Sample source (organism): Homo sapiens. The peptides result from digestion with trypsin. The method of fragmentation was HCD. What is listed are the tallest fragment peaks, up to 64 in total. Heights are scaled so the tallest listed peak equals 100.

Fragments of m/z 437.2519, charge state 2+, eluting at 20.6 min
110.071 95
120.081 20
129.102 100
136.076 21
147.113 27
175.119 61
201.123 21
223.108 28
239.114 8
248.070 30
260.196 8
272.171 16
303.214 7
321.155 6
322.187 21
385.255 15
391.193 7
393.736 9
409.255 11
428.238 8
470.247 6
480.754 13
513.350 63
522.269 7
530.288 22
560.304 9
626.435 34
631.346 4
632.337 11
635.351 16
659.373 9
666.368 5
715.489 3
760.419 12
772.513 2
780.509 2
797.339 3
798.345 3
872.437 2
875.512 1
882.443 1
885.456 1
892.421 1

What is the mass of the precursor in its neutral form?
Neutral mass = 2 × (m/z − 1.00728) = 872.489 Da.

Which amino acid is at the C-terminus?
R = arginine.

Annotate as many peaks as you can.
175.12: y1
272.17: y2
385.26: y3
513.35: y4
626.44: y5
393.74: y6++
248.07: b2

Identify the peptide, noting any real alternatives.
SC(+57.02)IKIPR
Confidence: very high

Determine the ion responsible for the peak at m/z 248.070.
What appears at m/z 248.070 is b2, namely the first 2 residues (SC), charge 1+.

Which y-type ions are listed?
y1, y2, y3, y4, y5 and y6.

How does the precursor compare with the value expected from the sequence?
Theoretical m/z = 437.2524, thus error = -1.1 ppm.